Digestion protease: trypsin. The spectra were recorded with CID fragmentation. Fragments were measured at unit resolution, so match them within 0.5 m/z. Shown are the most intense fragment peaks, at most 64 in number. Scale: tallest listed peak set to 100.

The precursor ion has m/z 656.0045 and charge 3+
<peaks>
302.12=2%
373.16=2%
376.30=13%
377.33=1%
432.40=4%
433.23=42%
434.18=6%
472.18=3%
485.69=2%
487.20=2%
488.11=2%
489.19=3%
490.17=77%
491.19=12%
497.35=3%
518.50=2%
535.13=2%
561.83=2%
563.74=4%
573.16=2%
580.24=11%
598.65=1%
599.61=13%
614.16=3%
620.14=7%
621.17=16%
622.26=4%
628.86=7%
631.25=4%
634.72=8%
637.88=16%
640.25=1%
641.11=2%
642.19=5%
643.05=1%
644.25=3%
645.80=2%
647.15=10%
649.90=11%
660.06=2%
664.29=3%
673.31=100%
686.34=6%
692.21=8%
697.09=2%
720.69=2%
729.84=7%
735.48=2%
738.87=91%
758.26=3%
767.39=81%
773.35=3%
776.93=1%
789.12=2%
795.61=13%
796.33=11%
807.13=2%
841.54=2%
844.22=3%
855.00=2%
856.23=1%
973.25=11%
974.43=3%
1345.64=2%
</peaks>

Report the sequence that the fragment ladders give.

The precursor at m/z 656.0045, charge 3+, has a neutral mass of 1964.992 Da.

y series, read from the C-terminus, starting from water plus a proton (19.018):
y1 376.30: +357.28 = K(+229.16)
y2 433.23: +56.93 = G
y3 490.17: +56.94 = G
y4 621.17: +131.00 = M
y5 692.21: +71.04 = A
y6 807.13: +114.92 = D
From the end of the y ladder to the whole peptide (MH+): 1158.87 = an unread stretch

Take a proton (1.007) as the start and read the b series from the N-terminus:
b 686.34: +685.33 = a gap that could be K(+229.16) + V, after taking off the terminal +229.16
b 773.35: +87.01 = S
b 844.22: +70.87 = A
b 973.25: +129.03 = E
b 1345.64: +372.39 = tentatively W + W

The complement of y 807.13 lies 186.63 from b 973.25: W

The steps fix [685.33 Da]SAEWDAMGGK[TMT6plex], where a mass stands for residues that they leave open.

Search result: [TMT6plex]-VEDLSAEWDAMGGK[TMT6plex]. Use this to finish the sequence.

Gap 685.33 -> [TMT6plex]-VEDL (685.385)
The peptide's calculated mass is 1964.992 Da.

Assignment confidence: very strong
Marked peaks: b10^2 = 673.31 | b11^2 = 738.87 | b12^2 = 767.39 | y3 = 490.17 | y2 = 433.23 | y4 = 621.17 | b9^2 = 637.88 | b13^2 = 795.61 | y1 = 376.30 | y3 M+1 = 491.19 | b8^2 = 580.24 | parent-18^3 = 649.90 | b7 = 973.25 | y5 = 692.21 | b9-18^2 = 628.86 | b11-18^2 = 729.84 | b4 = 686.34 | y2 M+1 = 434.18 | y4 M+1 = 622.26 | b10-18^2 = 664.29 | y3-18 = 472.18 | b5 = 773.35 | b12-18^2 = 758.26 | b7 M+1 = 974.43 | b6 = 844.22 | y7^2 = 497.35 | y6 = 807.13 | b10 = 1345.64 | b7^2 = 487.20 | y1 M+1 = 377.33